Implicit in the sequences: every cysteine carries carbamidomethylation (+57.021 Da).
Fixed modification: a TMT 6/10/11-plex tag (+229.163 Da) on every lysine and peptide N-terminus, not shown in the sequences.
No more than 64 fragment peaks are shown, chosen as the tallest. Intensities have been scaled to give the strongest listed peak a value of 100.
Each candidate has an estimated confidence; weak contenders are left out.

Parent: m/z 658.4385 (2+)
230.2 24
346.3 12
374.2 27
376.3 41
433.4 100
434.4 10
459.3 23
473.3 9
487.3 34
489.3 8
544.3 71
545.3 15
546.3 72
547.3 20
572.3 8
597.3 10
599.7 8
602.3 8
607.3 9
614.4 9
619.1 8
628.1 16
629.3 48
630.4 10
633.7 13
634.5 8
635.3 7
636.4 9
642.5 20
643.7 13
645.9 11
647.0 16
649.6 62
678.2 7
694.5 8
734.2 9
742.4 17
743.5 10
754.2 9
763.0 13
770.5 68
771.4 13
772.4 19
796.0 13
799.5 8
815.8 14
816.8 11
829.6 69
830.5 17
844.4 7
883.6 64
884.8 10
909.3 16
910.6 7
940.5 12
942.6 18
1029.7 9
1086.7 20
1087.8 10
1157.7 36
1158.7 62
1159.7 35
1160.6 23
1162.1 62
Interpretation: GSIGLLLGK (99%)
Mass error: -1.2 ppm
Share of listed intensity explained: 53%
Backbone bonds with an ion: 7 of 8
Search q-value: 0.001
From protein: Angiomotin-like protein 1 (AMOTL1, Q8IY63)
Protein positions: 827-835
Protein's organism: Homo sapiens
Neutral mass: 1314.862 Da
Peak assignments: 376.3 is y1, 433.4 is y2, 546.3 is y3, 772.4 is y5, 829.6 is y6, 942.6 is y7, 1029.7 is y8, 374.2 is b2, 487.3 is b3, 544.3 is b4, 770.5 is b6, 883.6 is b7, 940.5 is b8, 346.3 is a2, 459.3 is a3, 649.6 is parent-H2O++, 434.4 is y2 isotope, 545.3 is b4 isotope, 547.3 is y3 isotope, 771.4 is b6 isotope, 830.5 is y6 isotope

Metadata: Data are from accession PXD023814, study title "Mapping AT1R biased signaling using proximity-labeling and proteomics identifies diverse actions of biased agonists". Biological source: Homo sapiens. Experimental condition: material: cells (streptavidin-enriched proximity-labeled proteins); genotype: doxycycline-inducible AT1R-APEX overexpression; extract: biotin-streptavidin enrichment; method: TMT multiplexed labeling, Orbitrap. Digested with trypsin. Spectra were acquired by CID fragmentation. Fragment masses are of low resolution, good to about 0.5 m/z.